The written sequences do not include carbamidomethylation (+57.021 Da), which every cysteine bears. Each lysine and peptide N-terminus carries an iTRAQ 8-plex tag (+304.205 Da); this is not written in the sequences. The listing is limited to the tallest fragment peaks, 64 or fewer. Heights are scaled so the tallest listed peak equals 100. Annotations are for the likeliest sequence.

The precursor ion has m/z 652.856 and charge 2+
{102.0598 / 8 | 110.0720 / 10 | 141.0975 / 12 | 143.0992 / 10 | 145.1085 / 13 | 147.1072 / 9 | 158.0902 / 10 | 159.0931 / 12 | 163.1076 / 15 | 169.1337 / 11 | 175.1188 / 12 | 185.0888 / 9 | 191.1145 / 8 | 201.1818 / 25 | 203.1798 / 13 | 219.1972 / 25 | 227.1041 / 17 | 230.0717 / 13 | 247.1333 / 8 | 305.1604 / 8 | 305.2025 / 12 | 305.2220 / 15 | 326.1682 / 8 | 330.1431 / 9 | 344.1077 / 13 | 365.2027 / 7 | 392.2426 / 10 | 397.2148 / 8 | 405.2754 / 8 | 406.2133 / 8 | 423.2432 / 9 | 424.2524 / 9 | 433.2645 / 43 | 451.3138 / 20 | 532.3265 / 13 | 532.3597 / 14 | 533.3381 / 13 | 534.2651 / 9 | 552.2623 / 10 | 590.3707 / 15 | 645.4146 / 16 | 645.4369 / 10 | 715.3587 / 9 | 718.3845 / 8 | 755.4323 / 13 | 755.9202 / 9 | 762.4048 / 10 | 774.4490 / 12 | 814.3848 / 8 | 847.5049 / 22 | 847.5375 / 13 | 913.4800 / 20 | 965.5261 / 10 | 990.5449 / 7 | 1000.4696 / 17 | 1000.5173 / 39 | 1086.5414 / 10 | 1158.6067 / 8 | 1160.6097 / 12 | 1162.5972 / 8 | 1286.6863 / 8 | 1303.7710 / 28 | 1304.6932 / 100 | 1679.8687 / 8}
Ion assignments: y1 (175.1188), y3 (423.2432), y7 (913.4800), b1 (392.2426), b3 (590.3707), y1-NH3 (158.0902), y2-NH3 (305.1604), y3-NH3 (406.2133), y4-H2O (534.2651), b6-H2O (965.5261)
First choice: SVVYETFR
Conf.: 85%
Explained intensity: 12%
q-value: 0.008
Order taken from the database: Y4-E5, T6-F7

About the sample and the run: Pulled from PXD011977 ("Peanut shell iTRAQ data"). The sample analysed here came from Arachis hypogaea. Sample details: run type: fraction series; material: shell; extract: high-pH reversed-phase peptide fraction; itraq channels: mixed treatment conditions. The protease here was trypsin. Instrument used: TripleTOF 5600.